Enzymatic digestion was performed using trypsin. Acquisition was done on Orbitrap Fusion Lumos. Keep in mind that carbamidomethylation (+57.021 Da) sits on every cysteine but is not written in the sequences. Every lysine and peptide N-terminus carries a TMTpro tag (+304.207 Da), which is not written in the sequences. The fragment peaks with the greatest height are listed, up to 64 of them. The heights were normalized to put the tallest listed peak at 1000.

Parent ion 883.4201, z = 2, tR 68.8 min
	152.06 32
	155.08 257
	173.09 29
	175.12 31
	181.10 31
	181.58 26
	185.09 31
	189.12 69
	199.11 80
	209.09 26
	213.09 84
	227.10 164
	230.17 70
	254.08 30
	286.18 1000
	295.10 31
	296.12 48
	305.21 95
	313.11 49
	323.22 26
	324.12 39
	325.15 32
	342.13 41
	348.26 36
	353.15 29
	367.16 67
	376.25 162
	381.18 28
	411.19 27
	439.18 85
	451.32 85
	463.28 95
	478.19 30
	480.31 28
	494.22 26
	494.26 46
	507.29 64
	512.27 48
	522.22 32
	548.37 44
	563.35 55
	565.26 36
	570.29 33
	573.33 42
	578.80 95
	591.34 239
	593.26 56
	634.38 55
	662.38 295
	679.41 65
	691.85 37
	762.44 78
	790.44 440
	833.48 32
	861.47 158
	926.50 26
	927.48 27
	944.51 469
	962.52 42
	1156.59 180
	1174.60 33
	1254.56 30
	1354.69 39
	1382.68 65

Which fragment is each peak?
y(2) +GL = 189.12 | y(3) +P = 286.18 | y(5) +PE = 512.27 | b(1) +A = 376.25 | b(2) +S = 463.28 | b(3) +Q = 591.34 | b(4) +A = 662.38 | b(5) +Q = 790.44 | b(6) +A = 861.47 | b(9) +T[+79.9663]PD = 1254.56 | y(5)-H2O = 494.26 | b(3)-H2O = 573.33 | b(7)-H3PO4 = 944.51 | b(9)-H3PO4 = 1156.59 | b(11)-H3PO4 = 1382.68 | a(1) = 348.26 | a(3) = 563.35 | a(4) = 634.38 | a(5) = 762.44 | a(6) = 833.48 | PG internal = 155.08 | PD-CO internal = 185.09 | PE-CO internal = 199.11 | PE-H2O internal = 209.09 | PD internal = 213.09 | PE internal = 227.10 | DPE-H2O internal = 324.12 | DPE internal = 342.13 | PEPG internal = 381.18 | PDPE internal = 439.18 | PDPEPG internal = 593.26 | intact tag = 305.21

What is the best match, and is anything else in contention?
{"ASQAQAT[+79.9663]PDPEPGL": 0.99}

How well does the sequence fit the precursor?
The calculated m/z equals 883.4201; accordingly, the error equals 0.0 ppm.